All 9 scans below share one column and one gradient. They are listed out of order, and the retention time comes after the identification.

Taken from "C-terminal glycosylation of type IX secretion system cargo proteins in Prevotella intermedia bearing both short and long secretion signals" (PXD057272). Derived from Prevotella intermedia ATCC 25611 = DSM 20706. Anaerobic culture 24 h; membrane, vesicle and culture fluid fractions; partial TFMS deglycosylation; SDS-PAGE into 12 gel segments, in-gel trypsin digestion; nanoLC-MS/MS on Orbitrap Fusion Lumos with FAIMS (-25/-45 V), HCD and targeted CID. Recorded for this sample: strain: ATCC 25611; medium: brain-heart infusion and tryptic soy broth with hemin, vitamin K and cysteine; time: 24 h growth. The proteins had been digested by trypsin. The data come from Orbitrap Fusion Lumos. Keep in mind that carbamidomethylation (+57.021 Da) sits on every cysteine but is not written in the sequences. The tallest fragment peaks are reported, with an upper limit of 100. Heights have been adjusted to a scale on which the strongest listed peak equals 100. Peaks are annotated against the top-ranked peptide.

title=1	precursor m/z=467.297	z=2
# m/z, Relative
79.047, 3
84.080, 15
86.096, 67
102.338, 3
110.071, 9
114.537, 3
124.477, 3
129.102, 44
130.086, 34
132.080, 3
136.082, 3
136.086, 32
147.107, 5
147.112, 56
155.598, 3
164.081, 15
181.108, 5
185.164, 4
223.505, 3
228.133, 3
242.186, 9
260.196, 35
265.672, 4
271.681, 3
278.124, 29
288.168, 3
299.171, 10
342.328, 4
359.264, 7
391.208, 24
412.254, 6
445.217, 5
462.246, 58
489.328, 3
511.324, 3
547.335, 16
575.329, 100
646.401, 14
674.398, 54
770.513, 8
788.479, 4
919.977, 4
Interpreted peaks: 147.11 -> y_1 +K, 260.20 -> y_2 +L, 359.26 -> y_3 +V, 770.51 -> y_7, 164.08 -> b_1 +[Delta:H(2)C(2)]-H, 278.12 -> b_2 +N, 391.21 -> b_3 +L, 462.25 -> b_4 +A, 575.33 -> b_5 +L, 288.17 -> b_5^2, 674.40 -> b_6 +V, 129.10 -> y_1-18, 130.09 -> y_1-17, 242.19 -> y_2-18, 445.22 -> b_4-17, 136.09 -> a_1, 547.34 -> a_5, 646.40 -> a_6, 228.13 -> internal NL, 299.17 -> internal NLA, 412.25 -> internal NLAL, 84.08 -> imm(K-17), 86.10 -> imm(L/I), 110.07 -> imm(H)
Peptide: [Delta:H(2)C(2)]-HNLALVLK
P(correct): 90%
tR = 37.6 min

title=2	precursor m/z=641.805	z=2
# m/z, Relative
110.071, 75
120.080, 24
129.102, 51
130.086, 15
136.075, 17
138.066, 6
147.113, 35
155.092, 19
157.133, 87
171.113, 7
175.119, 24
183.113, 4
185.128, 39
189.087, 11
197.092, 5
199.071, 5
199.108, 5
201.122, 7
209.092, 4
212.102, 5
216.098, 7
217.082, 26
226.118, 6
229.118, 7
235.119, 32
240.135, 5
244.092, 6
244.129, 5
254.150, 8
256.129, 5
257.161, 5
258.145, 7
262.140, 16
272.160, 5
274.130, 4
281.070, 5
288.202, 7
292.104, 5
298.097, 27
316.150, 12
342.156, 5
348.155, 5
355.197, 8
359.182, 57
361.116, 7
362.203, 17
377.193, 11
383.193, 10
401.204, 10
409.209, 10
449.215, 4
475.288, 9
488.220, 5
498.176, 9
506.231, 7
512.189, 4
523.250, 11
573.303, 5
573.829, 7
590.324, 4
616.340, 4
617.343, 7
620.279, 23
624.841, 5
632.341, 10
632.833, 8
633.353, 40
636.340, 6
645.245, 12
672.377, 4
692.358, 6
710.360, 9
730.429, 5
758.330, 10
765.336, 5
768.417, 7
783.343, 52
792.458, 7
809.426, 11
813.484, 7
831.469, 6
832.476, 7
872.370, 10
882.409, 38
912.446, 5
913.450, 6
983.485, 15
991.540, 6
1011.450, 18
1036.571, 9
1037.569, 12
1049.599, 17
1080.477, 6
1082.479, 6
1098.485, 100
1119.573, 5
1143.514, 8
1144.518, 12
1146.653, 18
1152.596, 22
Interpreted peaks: 175.12 -> y_1 +R, 377.19 -> y_2 +W[Oxidation], 506.23 -> y_3 +E, 620.28 -> y_4 +N, 783.34 -> y_5 +Y, 882.41 -> y_6 +V, 1011.45 -> y_7 +E, 1098.49 -> y_8 +S, 185.13 -> b_2 +AI, 272.16 -> b_3 +S, 401.20 -> b_4 +E, 359.18 -> y_2-18, 488.22 -> y_3-18, 765.34 -> y_5-18, 1080.48 -> y_8-18, 254.15 -> b_3-18, 383.19 -> b_4-18, 157.13 -> a_2, 316.15 -> internal SEV, 136.08 -> imm(Y)
Peptide: AISEVYNEW[Oxidation]R
P(correct): 90%
tR = 31.8 min

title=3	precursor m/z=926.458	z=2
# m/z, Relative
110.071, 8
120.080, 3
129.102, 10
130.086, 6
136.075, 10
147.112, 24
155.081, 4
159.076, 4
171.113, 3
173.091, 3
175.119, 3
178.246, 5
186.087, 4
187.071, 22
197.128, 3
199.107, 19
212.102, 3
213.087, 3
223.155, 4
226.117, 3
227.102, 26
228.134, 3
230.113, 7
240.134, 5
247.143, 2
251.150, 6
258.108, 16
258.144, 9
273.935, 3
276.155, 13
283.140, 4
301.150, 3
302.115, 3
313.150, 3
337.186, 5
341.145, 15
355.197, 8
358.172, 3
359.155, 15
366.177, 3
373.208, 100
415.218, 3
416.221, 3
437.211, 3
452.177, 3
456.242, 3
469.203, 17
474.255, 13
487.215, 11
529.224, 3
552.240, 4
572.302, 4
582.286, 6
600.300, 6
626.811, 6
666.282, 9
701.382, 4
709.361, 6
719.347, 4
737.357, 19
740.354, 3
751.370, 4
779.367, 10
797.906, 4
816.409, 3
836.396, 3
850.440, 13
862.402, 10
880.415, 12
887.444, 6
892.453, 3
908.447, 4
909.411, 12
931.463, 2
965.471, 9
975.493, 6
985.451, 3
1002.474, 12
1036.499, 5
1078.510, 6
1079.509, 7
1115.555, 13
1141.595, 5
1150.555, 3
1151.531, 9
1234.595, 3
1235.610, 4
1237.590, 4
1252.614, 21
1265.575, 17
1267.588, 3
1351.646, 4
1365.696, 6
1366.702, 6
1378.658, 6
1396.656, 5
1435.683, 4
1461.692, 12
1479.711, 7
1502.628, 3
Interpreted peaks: 147.11 -> y_1 +K, 276.16 -> y_2 +E, 373.21 -> y_3 +P, 474.26 -> y_4 +T, 701.38 -> y_6 +NL, 816.41 -> y_7 +D, 887.44 -> y_8 +A, 1002.47 -> y_9 +D, 1115.56 -> y_10 +L, 1252.61 -> y_11 +H, 626.81 -> y_11^2, 1365.70 -> y_12 +I, 797.91 -> y_14^2 +TQ, 187.07 -> b_2 +N[Deamidated]A, 258.11 -> b_3 +A, 359.16 -> b_4 +T, 487.22 -> b_5 +Q, 600.30 -> b_6 +I, 737.36 -> b_7 +H, 850.44 -> b_8 +L, 965.47 -> b_9 +D, 1036.50 -> b_10 +A, 1151.53 -> b_11 +D, 1265.58 -> b_12 +N, 1378.66 -> b_13 +L, 1479.71 -> b_14 +T, 740.35 -> b_14^2, 129.10 -> y_1-18, 130.09 -> y_1-17, 258.14 -> y_2-18, 355.20 -> y_3-18, 456.24 -> y_4-18, 985.45 -> y_9-17, 1234.60 -> y_11-18, 341.15 -> b_4-18, 469.20 -> b_5-18, 582.29 -> b_6-18, 719.35 -> b_7-18, 1461.69 -> b_14-18, 159.08 -> a_2, 230.11 -> a_3, 572.30 -> a_6, 709.36 -> a_7, 155.08 -> internal AT-18, 171.11 -> internal TP-28, 173.09 -> internal AT, 199.11 -> internal TP, 223.16 -> internal IH-28, 227.10 -> internal PE, 228.13 -> internal NL, 251.15 -> internal IH, 283.14 -> internal ATQ-18, 301.15 -> internal ATQ, 366.18 -> internal HLD, 437.21 -> internal HLDA, 110.07 -> imm(H), 1366.70 -> y_12 iso1
Peptide: N[Deamidated]AATQIHLDADNLTPEK
P(correct): 99%
tR = 36.5 min

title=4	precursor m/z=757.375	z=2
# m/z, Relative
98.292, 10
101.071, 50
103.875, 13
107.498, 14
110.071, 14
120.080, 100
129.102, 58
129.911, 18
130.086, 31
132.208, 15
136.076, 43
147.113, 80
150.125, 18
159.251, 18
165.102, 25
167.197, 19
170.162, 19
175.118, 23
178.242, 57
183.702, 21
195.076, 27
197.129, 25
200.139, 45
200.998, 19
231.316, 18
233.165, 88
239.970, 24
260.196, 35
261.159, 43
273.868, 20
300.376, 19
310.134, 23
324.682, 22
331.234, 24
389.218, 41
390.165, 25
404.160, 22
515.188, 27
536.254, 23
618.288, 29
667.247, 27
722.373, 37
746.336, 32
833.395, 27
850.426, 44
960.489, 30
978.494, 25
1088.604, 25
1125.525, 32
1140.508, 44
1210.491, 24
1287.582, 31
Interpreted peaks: 147.11 -> y_1 +K, 260.20 -> y_2 +L, 331.23 -> y_3 +A, 722.37 -> y_6 +FDQ[Deamidated], 850.43 -> y_7 +Q, 978.49 -> y_8 +Q, 1125.53 -> y_9 +M[Oxidation], 261.16 -> b_2 +LF, 389.22 -> b_3 +Q, 536.25 -> b_4 +M[Oxidation], 129.10 -> y_1-18, 130.09 -> y_1-17, 833.40 -> y_7-17, 618.29 -> y_10-18^2, 233.17 -> a_2, 404.16 -> internal QM[Oxidation]Q, 101.07 -> imm(Q), 120.08 -> imm(F)
Peptide: LFQM[Oxidation]QQFDQ[Deamidated]ALK
P(correct): 95%
tR = 38.7 min

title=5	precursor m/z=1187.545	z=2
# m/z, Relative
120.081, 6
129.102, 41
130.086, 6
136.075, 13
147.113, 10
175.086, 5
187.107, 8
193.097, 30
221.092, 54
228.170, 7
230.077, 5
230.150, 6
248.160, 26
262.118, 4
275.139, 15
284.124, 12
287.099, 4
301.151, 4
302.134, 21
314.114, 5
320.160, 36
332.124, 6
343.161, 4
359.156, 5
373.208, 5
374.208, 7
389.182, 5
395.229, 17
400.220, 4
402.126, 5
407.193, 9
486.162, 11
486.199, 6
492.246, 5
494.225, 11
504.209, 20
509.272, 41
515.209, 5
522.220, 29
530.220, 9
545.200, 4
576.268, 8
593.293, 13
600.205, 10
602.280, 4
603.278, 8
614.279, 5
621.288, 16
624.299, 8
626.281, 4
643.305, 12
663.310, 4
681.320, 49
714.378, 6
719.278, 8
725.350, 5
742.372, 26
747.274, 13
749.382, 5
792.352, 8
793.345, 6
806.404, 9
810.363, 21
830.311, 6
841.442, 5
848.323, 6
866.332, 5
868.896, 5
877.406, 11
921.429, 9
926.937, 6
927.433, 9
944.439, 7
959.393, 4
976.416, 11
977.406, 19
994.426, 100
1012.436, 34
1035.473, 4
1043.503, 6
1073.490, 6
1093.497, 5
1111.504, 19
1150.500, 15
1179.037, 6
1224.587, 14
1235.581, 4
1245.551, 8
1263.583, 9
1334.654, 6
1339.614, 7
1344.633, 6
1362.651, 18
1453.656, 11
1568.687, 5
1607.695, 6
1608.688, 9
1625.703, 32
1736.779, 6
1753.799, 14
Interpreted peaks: 147.11 -> y_1 +K, 248.16 -> y_2 +T, 395.23 -> y_3 +F, 509.27 -> y_4 +N, 624.30 -> y_5 +D, 681.32 -> y_6 +G, 810.36 -> y_7 +E, 1012.44 -> y_8 +W[Oxidation], 1111.50 -> y_9 +V, 1224.59 -> y_10 +L, 1339.61 -> y_11 +D, 1453.66 -> y_12 +N, 1568.69 -> y_13 +D, 1625.70 -> y_14 +G, 1753.80 -> y_15 +K, 877.41 -> y_15^2, 926.94 -> y_16^2 +V, 221.09 -> b_2 +GY, 320.16 -> b_3 +V, 407.19 -> b_4 +S, 522.22 -> b_5 +D, 621.29 -> b_6 +V, 749.38 -> b_7 +K, 806.40 -> b_8 +G, 921.43 -> b_9 +D, 1035.47 -> b_10 +N, 1150.50 -> b_11 +D, 1263.58 -> b_12 +L, 1362.65 -> b_13 +V, 129.10 -> y_1-18, 130.09 -> y_1-17, 230.15 -> y_2-18, 492.25 -> y_4-17, 663.31 -> y_6-18, 792.35 -> y_7-18, 994.43 -> y_8-18, 1093.50 -> y_9-18, 1607.70 -> y_14-18, 1608.69 -> y_14-17, 1736.78 -> y_15-17, 868.90 -> y_15-17^2, 389.18 -> b_4-18, 504.21 -> b_5-18, 603.28 -> b_6-18, 1344.63 -> b_13-18, 193.10 -> a_2, 494.23 -> a_5, 593.29 -> a_6, 1235.58 -> a_12, 1334.65 -> a_13, 1179.04 -> prec-17^2, 187.11 -> internal VS, 228.17 -> internal VK, 230.08 -> internal DN, 262.12 -> internal NF, 284.12 -> internal VSD-18, 287.10 -> internal GDN, 301.15 -> internal KGD, 302.13 -> internal VSD, 314.11 -> internal W[Oxidation]E-18, 332.12 -> internal W[Oxidation]E, 343.16 -> internal NDL, 400.22 -> internal DVKG, 402.13 -> internal GDND, 120.08 -> imm(F), 136.08 -> imm(Y), 927.43 -> y_16^2 iso1
Peptide: GYVSDVKGDNDLVW[Oxidation]EGDNFTK
P(correct): 90%
tR = 36.4 min

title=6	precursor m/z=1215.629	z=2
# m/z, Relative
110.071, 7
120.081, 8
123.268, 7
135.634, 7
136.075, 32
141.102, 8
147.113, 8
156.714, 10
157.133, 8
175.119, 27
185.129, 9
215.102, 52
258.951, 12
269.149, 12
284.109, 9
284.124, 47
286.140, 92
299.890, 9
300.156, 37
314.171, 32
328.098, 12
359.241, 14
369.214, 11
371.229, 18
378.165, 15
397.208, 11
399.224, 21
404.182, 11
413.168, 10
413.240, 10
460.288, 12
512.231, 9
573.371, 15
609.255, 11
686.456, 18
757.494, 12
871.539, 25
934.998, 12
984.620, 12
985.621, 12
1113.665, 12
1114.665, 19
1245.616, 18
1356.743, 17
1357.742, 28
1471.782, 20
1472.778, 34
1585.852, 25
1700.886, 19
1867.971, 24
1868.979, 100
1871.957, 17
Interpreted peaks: 175.12 -> y_1 +R, 359.24 -> y_3 +AI, 460.29 -> y_4 +T, 573.37 -> y_5 +L, 686.46 -> y_6 +L, 757.49 -> y_7 +A, 871.54 -> y_8 +N, 984.62 -> y_9 +L, 1113.67 -> y_10 +E, 1357.74 -> y_12 +N[Deamidated]E, 1472.78 -> y_13 +D, 1585.85 -> y_14 +I, 1700.89 -> y_15 +D, 1868.98 -> y_17 +PA, 935.00 -> y_17^2, 215.10 -> b_2 +VD, 286.14 -> b_3 +A, 399.22 -> b_4 +L, 371.23 -> a_4, 157.13 -> internal AL-28, 185.13 -> internal AL, 284.12 -> internal PAD, 300.16 -> internal DAL, 397.21 -> internal PADI, 136.08 -> imm(Y), 985.62 -> y_9 iso1
Peptide: VDALYPADIDN[Deamidated]EELNALLTAIR
P(correct): 85%
tR = 63.6 min

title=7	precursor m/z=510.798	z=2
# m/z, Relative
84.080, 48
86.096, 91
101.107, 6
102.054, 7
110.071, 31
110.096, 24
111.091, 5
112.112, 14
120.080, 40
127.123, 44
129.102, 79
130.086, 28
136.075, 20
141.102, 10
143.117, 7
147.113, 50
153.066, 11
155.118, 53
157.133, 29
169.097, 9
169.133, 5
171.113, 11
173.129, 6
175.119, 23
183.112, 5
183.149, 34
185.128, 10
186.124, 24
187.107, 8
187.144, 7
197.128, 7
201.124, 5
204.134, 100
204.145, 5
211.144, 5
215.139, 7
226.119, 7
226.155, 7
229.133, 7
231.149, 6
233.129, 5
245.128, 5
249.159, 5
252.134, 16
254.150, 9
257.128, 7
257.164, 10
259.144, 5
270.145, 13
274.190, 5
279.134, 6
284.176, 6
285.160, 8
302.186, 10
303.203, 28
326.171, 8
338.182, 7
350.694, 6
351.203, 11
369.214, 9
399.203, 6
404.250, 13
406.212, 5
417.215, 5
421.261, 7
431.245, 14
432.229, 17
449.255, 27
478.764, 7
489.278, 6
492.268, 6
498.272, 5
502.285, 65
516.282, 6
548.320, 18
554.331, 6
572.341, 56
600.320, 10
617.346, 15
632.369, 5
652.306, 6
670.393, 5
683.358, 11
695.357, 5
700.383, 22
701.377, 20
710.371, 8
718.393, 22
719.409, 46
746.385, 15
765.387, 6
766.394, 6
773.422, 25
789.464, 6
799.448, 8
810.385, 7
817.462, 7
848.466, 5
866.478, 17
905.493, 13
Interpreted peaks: 147.11 -> y_1 +K, 204.13 -> y_2 +G, 303.20 -> y_3 +V, 404.25 -> y_4 +T, 572.34 -> y_6 +PA, 719.41 -> y_7 +F, 866.48 -> y_8 +F, 155.12 -> b_1 +[Delta:H(2)C(2)]-K, 302.19 -> b_2 +F, 449.26 -> b_3 +F, 617.35 -> b_5 +PA, 718.39 -> b_6 +T, 817.46 -> b_7 +V, 129.10 -> y_1-18, 130.09 -> y_1-17, 186.12 -> y_2-18, 187.11 -> y_2-17, 554.33 -> y_6-18, 351.20 -> y_7-18^2, 848.47 -> y_8-18, 284.18 -> b_2-18, 285.16 -> b_2-17, 431.25 -> b_3-18, 432.23 -> b_3-17, 600.32 -> b_5-17, 700.38 -> b_6-18, 350.69 -> b_6-18^2, 799.45 -> b_7-18, 127.12 -> a_1, 274.19 -> a_2, 421.26 -> a_3, 789.46 -> a_7, 502.29 -> prec-17^2, 141.10 -> internal PA-28, 169.10 -> internal PA, 173.13 -> internal TV-28, 183.11 -> internal TV-18, 201.12 -> internal TV, 245.13 -> internal FP, 252.13 -> internal PAT-18, 270.15 -> internal PAT, 369.21 -> internal PATV, 417.22 -> internal FPAT, 84.08 -> imm(K-17), 101.11 -> imm(K), 120.08 -> imm(F)
Peptide: [Delta:H(2)C(2)]-KFFPATVGK
P(correct): 90%
tR = 37.1 min

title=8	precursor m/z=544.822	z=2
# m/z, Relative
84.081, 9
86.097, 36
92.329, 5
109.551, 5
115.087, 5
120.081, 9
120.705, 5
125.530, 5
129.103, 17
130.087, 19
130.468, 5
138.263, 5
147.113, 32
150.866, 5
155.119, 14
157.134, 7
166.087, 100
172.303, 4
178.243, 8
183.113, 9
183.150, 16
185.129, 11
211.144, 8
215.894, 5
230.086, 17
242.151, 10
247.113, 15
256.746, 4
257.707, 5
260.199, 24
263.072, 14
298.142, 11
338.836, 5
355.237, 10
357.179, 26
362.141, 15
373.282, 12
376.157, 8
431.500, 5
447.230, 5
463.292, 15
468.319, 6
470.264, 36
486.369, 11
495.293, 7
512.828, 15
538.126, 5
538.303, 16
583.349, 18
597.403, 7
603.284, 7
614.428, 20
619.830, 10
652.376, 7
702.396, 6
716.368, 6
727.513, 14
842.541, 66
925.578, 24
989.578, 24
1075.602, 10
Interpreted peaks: 147.11 -> y_1 +K, 260.20 -> y_2 +I, 373.28 -> y_3 +I, 486.37 -> y_4 +L, 614.43 -> y_5 +Q, 727.51 -> y_6 +I, 842.54 -> y_7 +D, 989.58 -> y_8 +M[Oxidation], 495.29 -> y_8^2, 247.11 -> b_2 +VM[Oxidation], 362.14 -> b_3 +D, 603.28 -> b_5 +IQ, 716.37 -> b_6 +L, 129.10 -> y_1-18, 130.09 -> y_1-17, 597.40 -> y_5-17, 925.58 -> y_8-64, 463.29 -> y_8-64^2, 183.11 -> b_2-64, 298.14 -> b_3-64, 652.38 -> b_6-64, 512.83 -> prec-64^2, 355.24 -> internal IQL, 357.18 -> internal DIQ, 376.16 -> internal M[Oxidation]DI, 468.32 -> internal IQLI, 470.26 -> internal DIQL, 84.08 -> imm(K-17), 86.10 -> imm(L/I)
Peptide: VM[Oxidation]DIQLIIK
P(correct): 99%
tR = 39.9 min

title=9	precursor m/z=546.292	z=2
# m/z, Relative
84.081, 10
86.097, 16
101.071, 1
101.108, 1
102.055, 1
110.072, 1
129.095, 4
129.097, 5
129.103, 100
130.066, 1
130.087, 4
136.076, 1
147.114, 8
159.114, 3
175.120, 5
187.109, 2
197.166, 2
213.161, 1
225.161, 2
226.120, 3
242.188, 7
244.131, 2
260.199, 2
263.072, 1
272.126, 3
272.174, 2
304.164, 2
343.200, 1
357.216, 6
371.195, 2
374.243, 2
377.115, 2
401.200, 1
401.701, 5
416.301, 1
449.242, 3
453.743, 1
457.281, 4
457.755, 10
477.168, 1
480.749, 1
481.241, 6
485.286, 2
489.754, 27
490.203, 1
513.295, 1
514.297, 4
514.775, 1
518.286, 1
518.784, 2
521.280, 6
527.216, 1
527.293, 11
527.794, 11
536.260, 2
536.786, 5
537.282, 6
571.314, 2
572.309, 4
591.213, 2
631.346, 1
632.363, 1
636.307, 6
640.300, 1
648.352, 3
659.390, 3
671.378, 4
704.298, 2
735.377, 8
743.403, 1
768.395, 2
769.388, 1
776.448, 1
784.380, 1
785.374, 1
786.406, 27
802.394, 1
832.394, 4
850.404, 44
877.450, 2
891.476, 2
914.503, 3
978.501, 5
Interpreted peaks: 147.11 -> y_1 +K, 260.20 -> y_2 +I, 374.24 -> y_3 +N, 521.28 -> y_4 +M[Oxidation], 636.31 -> y_5 +D, 735.38 -> y_6 +V, 850.40 -> y_7 +D, 978.50 -> y_8 +K, 489.75 -> y_8^2, 242.19 -> b_2 +IK, 357.22 -> b_3 +D, 571.31 -> b_5 +VD, 832.39 -> b_7 +M[Oxidation]N, 129.10 -> y_1-18, 130.09 -> y_1-17, 457.28 -> y_4-64, 572.31 -> y_5-64, 671.38 -> y_6-64, 786.41 -> y_7-64, 914.50 -> y_8-64, 457.76 -> y_8-64^2, 480.75 -> y_8-18^2, 481.24 -> y_8-17^2, 225.16 -> b_2-17, 768.40 -> b_7-64, 514.30 -> prec-64^2, 343.20 -> internal KDV, 377.12 -> internal DM[Oxidation]N, 477.17 -> internal DVDM[Oxidation], 490.20 -> internal DM[Oxidation]NI, 84.08 -> imm(K-17), 86.10 -> imm(L/I), 101.11 -> imm(K)
Peptide: IKDVDM[Oxidation]NIK
P(correct): 99%
tR = 21.3 min